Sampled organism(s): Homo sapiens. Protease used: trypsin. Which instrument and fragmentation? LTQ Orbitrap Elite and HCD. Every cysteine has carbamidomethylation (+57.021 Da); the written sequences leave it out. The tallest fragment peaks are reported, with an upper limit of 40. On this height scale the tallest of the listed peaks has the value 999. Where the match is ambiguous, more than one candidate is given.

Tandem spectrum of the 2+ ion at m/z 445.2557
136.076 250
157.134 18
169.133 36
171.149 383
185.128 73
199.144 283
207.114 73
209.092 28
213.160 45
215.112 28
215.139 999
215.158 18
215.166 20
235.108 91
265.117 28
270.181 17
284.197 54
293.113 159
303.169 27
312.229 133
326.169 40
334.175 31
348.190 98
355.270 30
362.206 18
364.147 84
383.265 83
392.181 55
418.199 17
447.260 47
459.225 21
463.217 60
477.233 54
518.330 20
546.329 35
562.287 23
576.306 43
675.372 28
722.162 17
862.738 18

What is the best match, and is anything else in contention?
VVLAYEPV (strong, 95%)

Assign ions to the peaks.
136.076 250 Imm-Y
157.134 18 internal LA-CO
169.133 36 ?
171.149 383 a2
185.128 73 internal LA
199.144 283 b2
207.114 73 internal AY-CO
209.092 28 ?
213.160 45 internal VL
215.112 28 ?
215.139 999 y2
215.158 18 ?
215.166 20 ?
235.108 91 internal AY
265.117 28 internal YE-CO
270.181 17 ?
284.197 54 internal VLA
293.113 159 internal YE
303.169 27 ?
312.229 133 b3
326.169 40 y3-H2O
334.175 31 ?
348.190 98 internal LAY
355.270 30 a4
362.206 18 ?
364.147 84 ?
383.265 83 b4
392.181 55 ?
418.199 17 ?
447.260 47 internal VLAY
459.225 21 ?
463.217 60 ?
477.233 54 internal LAYE
518.330 20 ?
546.329 35 b5
562.287 23 ?
576.306 43 ?
675.372 28 b6
722.162 17 ?
862.738 18 ?

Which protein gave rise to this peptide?
Triosephosphate isomerase (TPI1, P60174), residues 161 to 168.

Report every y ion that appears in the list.
y2.

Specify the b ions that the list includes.
b2, b3, b4, b5 and b6.

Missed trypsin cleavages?
The peptide contains none.